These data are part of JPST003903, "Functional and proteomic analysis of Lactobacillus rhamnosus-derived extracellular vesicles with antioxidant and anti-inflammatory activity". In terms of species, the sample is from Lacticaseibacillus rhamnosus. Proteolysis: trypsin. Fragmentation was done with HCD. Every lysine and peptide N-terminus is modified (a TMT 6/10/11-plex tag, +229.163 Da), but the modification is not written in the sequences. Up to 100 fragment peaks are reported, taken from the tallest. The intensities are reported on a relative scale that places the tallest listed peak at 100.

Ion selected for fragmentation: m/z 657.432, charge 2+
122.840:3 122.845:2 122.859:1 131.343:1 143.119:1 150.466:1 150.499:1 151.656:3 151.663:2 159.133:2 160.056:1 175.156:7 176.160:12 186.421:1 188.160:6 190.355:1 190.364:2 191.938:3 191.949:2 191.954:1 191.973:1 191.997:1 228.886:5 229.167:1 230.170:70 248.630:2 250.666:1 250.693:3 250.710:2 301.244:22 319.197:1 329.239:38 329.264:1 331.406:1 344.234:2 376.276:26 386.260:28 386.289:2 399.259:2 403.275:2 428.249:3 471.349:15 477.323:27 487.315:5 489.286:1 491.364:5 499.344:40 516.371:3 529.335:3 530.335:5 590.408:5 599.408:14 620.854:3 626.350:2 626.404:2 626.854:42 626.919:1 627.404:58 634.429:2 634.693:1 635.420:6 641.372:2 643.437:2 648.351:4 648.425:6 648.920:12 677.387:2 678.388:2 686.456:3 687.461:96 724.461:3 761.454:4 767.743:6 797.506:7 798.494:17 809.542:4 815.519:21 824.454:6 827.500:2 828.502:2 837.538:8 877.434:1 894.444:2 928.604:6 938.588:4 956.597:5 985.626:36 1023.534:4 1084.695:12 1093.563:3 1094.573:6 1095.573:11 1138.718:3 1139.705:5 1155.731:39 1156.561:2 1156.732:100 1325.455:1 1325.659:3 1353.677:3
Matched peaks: {"whole tag": 230.17, "a1": 301.24, "b1": 329.24, "y4²⁺": 344.23, "y1": 376.28, "b2": 386.26, "y5-H2O²⁺": 399.26, "a3": 471.35, "y2": 477.32, "b3": 499.34, "y3": 590.41, "a4": 599.41, "b4": 627.40, "prec-H2O²⁺": 648.43, "prec-NH3²⁺": 648.92, "y4": 687.46, "b5": 724.46, "y5-H2O": 797.51, "y5-NH3": 798.49, "a6": 809.54, "y5": 815.52, "b6": 837.54, "y6": 928.60, "b7": 938.59, "y7": 985.63}
Best match: VGIQPITK, 0.99
Chemical formula: C55[13C]8H110N12[15N]2O15; Share of listed intensity explained: 59%; Cleavages seen: 7 of 7; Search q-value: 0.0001; Order not fixed by the main ion series: none